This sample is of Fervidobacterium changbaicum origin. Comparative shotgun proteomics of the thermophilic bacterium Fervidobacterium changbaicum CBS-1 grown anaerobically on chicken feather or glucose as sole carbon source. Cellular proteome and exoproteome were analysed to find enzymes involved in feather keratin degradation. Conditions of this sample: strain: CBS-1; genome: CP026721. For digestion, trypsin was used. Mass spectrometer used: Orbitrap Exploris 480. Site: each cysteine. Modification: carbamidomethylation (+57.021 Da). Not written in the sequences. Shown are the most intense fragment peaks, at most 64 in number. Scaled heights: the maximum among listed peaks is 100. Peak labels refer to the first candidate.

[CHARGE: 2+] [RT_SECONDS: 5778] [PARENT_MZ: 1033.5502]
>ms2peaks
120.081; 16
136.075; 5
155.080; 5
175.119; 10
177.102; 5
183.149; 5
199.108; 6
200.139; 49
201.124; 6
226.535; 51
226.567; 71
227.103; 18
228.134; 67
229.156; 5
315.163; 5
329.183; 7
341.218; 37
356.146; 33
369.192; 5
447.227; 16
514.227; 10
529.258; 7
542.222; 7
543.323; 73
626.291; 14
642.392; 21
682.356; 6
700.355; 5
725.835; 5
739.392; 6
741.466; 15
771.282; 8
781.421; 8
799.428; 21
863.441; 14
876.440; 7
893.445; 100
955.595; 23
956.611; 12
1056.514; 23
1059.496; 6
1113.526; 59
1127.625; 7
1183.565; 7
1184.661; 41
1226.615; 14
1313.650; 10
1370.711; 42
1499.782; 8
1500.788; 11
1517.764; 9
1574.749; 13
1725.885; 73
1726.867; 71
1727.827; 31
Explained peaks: y1 at 175.119 | a2 at 200.139 | b2 at 228.134 | b3 at 341.218 | int PEE at 356.146 | int PEEW at 542.222 | y5 at 543.323 | y6 at 642.392 | y7 at 741.466 | y16^2+ at 863.441 | y9 at 955.595 | y12 at 1184.661 | y14 at 1499.782 | y14 M+1 at 1500.788 | y16 at 1725.885
Putative peptide: NLIPEEWGGDTIVVPISAR (prob. 0.99)
Modified residues: none
Molecular formula: C93H148N24O29
Precursor error: +0.7 ppm
Backbone bonds with an ion: 9 of 18
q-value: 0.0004
From protein: Translation initiation factor IF-2 (infB, A0ABX5QTG2)
Protein positions: 303-321
Organism: Fervidobacterium changbaicum
Measured neutral mass: 2065.086 Da
Peptide ends: one end was not made by the enzyme